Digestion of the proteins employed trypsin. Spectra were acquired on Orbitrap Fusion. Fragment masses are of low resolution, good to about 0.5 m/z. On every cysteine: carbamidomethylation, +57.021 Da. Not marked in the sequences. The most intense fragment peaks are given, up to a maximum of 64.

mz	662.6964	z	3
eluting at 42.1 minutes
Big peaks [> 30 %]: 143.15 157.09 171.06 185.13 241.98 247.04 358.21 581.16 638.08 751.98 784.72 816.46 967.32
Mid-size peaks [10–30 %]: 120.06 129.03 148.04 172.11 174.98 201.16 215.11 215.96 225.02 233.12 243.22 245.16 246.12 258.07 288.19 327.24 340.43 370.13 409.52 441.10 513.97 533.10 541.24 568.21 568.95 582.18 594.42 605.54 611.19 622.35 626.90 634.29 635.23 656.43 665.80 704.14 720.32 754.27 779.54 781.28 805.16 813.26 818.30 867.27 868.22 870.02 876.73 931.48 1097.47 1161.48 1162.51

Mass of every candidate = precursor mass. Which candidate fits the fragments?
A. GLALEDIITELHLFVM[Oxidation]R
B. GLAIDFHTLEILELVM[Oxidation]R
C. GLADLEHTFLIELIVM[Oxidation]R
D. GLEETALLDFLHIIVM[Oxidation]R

The answer is GLALEDIITELHLFVM[Oxidation]R, option A. Counting the matched b and y ions gives 12 for A, 7 for B, 5 for C and 4 for D.

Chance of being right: 99%
Peak identities:
120.06  immonium F
143.15  a2
157.09  y1-H2O
171.06  b2
174.98  y1
241.98  b3
568.21  y4
581.16  y9 2+
638.08  y10 2+
751.98  y12 2+
816.46  y13 2+
818.30  y6
931.48  y7
1161.48  y9